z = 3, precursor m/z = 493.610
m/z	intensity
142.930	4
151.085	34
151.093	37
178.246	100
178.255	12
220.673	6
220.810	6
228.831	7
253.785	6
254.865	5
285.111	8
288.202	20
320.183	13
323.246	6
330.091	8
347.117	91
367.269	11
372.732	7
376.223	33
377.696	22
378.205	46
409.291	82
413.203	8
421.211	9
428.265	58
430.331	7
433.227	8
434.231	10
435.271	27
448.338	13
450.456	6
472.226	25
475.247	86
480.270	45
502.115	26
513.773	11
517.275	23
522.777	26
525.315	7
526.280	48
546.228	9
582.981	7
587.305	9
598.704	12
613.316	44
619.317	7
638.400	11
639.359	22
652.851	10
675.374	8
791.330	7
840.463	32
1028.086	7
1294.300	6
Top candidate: KIWPLSDFGFLR (confidence 0.99)
Modified residues: none
Calculated mass: 1477.8082 Da
Share of listed intensity explained: 30%
Bond coverage: 9 of 11
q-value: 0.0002
Species: Homo sapiens
Ion assignments: 288.20 y2, 320.18 y5++, 377.70 y6++, 413.20 internal PLSD, 421.21 y7++, 428.27 b3, 435.27 y3, 513.77 b9-H2O++, 517.28 y9-H2O++, 522.78 b9++, 525.32 b4, 526.28 y9++, 587.31 b10-H2O++, 619.32 y10++, 638.40 b5, 639.36 y5, 652.85 b11++, 840.46 b7

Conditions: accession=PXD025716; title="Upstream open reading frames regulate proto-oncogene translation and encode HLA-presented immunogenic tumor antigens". The biological material was derived from Homo sapiens. Experimental condition: material: CD34-enriched hematopoietic progenitor cells from mobilized blood; clinical group: benign (no hematological malignancy); extract: HLA class I peptides (W6/32 immunoaffinity); method: nano-LC-MS/MS, Orbitrap Fusion Lumos, CID, positive. Enzyme: none (no digestion step). Fragment ions were generated by CID.